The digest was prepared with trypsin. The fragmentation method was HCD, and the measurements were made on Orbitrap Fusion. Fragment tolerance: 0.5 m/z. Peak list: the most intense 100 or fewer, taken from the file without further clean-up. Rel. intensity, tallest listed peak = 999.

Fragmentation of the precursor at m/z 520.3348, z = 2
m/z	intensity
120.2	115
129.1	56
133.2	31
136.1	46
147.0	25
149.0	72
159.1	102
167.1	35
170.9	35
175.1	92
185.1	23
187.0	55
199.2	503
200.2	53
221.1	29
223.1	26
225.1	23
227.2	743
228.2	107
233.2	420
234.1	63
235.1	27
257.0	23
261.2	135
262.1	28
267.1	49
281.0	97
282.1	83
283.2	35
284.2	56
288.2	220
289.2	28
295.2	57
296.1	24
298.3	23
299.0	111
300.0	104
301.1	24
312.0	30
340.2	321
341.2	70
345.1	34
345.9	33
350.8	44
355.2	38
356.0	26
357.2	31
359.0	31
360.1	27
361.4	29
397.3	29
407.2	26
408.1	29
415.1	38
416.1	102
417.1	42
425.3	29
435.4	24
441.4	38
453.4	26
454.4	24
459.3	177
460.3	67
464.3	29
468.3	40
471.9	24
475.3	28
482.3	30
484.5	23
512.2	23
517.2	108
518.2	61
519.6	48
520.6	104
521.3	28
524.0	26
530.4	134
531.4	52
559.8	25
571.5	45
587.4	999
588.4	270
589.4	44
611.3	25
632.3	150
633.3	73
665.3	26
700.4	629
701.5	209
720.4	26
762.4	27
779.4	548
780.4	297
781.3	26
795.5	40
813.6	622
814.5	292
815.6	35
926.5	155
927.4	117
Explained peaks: 175.1 (y1 +R); 459.3 (y5); 530.4 (y6 +A); 587.4 (y7 +G); 700.4 (y8 +L); 813.6 (y9 +L); 926.5 (y10 +L); 227.2 (b2 +IL); 340.2 (b3 +L); 453.4 (b4 +L); 435.4 (b4-18); 199.2 (a2); 460.3 (y5+i); 531.4 (y6+i); 588.4 (y7+i); 701.5 (y8+i); 814.5 (y9+i); 927.4 (y10+i)
Hits:
1. ILLLGAGGAVR, near certain
Monoisotopic mass: 1038.6550 Da
Error: +0.1 ppm
Share of listed intensity explained: 51%